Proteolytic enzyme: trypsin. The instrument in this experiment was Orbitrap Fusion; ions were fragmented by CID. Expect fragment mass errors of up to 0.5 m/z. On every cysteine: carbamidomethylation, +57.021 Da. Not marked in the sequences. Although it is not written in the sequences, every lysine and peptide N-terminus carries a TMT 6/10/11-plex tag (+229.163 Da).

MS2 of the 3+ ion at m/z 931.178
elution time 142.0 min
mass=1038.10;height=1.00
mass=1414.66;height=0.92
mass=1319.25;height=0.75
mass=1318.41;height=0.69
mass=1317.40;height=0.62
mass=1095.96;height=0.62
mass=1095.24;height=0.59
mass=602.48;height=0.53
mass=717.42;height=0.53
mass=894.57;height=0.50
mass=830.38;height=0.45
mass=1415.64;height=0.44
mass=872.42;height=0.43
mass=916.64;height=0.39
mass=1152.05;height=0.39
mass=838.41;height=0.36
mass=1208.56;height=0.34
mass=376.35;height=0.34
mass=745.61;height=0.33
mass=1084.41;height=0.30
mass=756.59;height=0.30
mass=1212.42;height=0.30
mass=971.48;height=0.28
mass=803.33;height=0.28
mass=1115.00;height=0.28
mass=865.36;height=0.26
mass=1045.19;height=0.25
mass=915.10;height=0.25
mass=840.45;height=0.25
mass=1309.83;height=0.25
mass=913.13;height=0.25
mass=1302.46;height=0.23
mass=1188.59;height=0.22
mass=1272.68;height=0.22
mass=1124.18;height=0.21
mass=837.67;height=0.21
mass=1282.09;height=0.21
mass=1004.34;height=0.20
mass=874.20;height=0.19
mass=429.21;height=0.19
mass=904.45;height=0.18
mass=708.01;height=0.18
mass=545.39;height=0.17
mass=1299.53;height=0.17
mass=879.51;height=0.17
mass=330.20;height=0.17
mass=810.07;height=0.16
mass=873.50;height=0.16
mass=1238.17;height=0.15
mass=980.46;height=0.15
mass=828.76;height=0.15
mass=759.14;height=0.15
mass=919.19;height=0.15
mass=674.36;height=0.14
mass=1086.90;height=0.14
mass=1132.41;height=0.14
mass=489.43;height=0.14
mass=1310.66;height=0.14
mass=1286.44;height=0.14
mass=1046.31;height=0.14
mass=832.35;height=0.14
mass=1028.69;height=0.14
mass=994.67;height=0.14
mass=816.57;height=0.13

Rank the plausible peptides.
SVEEEIEQEKQATDDIIK
How sure: high, 99%

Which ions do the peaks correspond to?
m/z 376.35: y1
m/z 489.43: y2
m/z 545.39: b3
m/z 602.48: y3
m/z 674.36: b4
m/z 717.42: y4
m/z 745.61: y9²⁺
m/z 803.33: b5
m/z 810.07: y10²⁺
m/z 830.38: b10²⁺
m/z 832.35: y5
m/z 874.20: y11²⁺
m/z 894.57: b11²⁺
m/z 916.64: b6
m/z 980.46: b13²⁺
m/z 1038.10: b14²⁺
m/z 1095.96: b15²⁺
m/z 1124.18: y15²⁺
m/z 1152.05: b16²⁺
m/z 1188.59: y16²⁺
m/z 1208.56: b17²⁺
m/z 1238.17: y17²⁺
m/z 1302.46: b9

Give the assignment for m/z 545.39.
mz=545.39; ion=b3; description=the first 3 residues (SVE), charge 1+

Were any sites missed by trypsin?
Yes: after K10 (1 in all).

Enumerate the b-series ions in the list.
b3, b4, b5, b6, b9, b10, b11, b13, b14, b15, b16 and b17.